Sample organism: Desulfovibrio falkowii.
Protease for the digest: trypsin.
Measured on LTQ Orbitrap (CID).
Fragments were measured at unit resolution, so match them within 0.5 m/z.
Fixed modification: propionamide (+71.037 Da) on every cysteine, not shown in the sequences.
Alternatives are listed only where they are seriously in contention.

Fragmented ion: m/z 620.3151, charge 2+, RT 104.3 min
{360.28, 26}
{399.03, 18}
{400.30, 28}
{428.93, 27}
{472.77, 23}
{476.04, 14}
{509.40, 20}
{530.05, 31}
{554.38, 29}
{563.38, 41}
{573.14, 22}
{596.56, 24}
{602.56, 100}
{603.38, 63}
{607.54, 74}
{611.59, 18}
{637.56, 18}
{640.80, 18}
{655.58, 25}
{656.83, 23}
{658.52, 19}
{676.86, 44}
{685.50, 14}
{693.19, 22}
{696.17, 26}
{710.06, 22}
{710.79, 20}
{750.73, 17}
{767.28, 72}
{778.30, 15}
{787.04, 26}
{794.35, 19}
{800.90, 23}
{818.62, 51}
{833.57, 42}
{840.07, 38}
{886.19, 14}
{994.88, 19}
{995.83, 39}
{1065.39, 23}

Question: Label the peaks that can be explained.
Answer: 360.28 = b3+, 400.30 = y4+, 530.05 = b5+, 563.38 = y5+, 693.19 = y6-NH3+, 710.06 = y6+, 767.28 = y7+, 840.07 = b7+, 1065.39 = b10+

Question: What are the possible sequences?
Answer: LMDLGFYPGAR (confidence 99%)

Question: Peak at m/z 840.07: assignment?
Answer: The signal at m/z 840.07 is annotated b7+: the first 7 residues (LMDLGFY), charge 1+.

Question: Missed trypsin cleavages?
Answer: Missed cleavages: none.